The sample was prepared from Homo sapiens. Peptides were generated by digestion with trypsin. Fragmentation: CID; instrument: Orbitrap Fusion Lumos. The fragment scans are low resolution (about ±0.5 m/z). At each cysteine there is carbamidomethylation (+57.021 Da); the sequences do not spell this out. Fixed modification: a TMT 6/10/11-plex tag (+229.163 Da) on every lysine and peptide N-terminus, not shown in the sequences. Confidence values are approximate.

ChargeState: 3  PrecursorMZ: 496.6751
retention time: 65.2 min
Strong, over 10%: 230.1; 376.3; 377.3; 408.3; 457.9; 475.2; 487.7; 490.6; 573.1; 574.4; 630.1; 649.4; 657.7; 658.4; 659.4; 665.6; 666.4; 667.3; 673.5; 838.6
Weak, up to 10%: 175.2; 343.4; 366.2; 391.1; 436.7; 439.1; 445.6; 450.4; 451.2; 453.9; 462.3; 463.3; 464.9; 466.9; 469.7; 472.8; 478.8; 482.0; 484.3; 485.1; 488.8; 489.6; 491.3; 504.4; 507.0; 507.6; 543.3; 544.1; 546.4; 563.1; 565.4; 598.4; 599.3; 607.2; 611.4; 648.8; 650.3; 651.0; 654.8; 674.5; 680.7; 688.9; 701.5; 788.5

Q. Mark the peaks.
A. b1 343.4, y1 376.3, b3++ 408.3, b4++ 457.9, y2 475.2, prec-H2O+++ 490.6, b5++ 507.6, y3 574.4, y4 673.5, y4 isotope 674.5, y5 788.5

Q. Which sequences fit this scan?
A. IKDVVVK 99%

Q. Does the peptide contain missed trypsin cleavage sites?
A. Missed cleavage count: 1; located after K2.

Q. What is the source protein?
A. Tubulin monoglutamylase TTLL4 (TTLL4, Q14679), residues 857 to 863.

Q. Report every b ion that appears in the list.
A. b1, b3, b4 and b5.